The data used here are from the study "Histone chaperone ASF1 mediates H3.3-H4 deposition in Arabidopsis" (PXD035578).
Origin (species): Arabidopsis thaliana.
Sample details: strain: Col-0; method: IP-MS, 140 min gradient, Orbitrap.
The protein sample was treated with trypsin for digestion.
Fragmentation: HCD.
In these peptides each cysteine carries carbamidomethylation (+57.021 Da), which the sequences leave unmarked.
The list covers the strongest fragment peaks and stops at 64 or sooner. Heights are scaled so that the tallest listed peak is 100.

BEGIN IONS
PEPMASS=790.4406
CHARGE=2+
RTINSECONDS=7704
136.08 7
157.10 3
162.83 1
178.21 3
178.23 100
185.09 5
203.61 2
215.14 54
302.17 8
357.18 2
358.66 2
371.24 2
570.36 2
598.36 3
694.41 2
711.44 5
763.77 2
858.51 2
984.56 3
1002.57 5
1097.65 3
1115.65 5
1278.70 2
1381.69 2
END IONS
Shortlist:
1. KLENLIFGSLYSPV (almost certain)
Chemical formula: C75H118N16O21; Mass error: +0.6 ppm; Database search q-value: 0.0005; Observed mass: 1578.867 Da; Order not fixed by the main ion series: K1-L5, G8-S9, P13-V14
Interpreted peaks: 215.14 = y2; 302.17 = y3; 136.08 = Y immonium; 711.44 = b6; 185.09 = internal-SP; 1002.57 = b9; 1115.65 = b10; 598.36 = b5; 1097.65 = b10-H2O; 157.10 = internal-SP-CO; 984.56 = b9-H2O; 858.51 = b7; 357.18 = internal-LEN; 1278.70 = b11; 694.41 = b6-NH3; 570.36 = a5